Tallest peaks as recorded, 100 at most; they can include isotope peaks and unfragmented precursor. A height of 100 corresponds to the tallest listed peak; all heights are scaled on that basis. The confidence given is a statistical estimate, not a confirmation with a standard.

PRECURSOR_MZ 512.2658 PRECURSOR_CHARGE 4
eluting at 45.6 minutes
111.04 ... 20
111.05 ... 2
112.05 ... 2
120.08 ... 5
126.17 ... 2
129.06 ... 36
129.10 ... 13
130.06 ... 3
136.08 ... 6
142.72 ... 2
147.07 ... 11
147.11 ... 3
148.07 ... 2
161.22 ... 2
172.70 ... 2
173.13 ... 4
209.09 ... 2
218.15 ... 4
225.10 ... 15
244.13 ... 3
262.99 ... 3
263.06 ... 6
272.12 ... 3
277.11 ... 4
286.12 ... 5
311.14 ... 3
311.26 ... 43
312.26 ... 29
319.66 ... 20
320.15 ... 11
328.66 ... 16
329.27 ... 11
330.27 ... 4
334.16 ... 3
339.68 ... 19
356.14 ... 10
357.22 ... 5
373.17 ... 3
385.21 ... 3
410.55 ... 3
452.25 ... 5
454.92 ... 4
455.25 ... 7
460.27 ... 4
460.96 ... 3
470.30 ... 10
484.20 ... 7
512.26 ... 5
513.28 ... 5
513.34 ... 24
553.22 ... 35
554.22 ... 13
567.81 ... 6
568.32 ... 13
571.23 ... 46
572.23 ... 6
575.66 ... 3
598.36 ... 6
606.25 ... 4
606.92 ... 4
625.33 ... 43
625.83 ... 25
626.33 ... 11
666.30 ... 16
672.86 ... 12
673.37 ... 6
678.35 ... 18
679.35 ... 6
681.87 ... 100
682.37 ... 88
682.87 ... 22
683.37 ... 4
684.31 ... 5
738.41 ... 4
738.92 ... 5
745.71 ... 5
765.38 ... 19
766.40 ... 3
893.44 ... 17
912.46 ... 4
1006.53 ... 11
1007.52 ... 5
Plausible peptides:
1. SHMQSIIDKLQSPESFAK (prob. 99%)
Modifications: none | Chemical formula: C89H144N24O29S | Monoisotopic mass: 2045.0252 Da | Mass error: +4.4 ppm | Explained intensity: 64%
Labelled peaks:
120.08 imm F
129.10 y1-H2O
147.11 y1
218.15 y2
225.10 b2
244.13 int(DK)
277.11 b5-H2O(2+)
286.12 b5(2+)
339.68 y6(2+)
356.14 b3
357.22 int(IDK)
385.21 b10(3+)
452.25 y4
454.92 y12(3+)
470.30 int(IIDK)
484.20 b4
553.22 b5-H2O
554.22 b5-H2O isotope
567.81 y10(2+)
571.23 b5
572.23 b5 isotope
625.33 y11(2+)
625.83 y11(2+) isotope
626.33 y11(2+) 2nd isotope
666.30 b6-H2O
672.86 y12-H2O(2+)
673.37 y12-H2O(2+) isotope
678.35 y6
679.35 y6 isotope
681.87 y12(2+)
682.37 y12(2+) isotope
682.87 y12(2+) 2nd isotope
683.37 y12(2+) 3rd isotope
684.31 b6
738.41 y13(2+)
765.38 y7
893.44 y8
1006.53 y9

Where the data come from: Origin (species): Homo sapiens. Digest: trypsin. How were the ions fragmented? By HCD.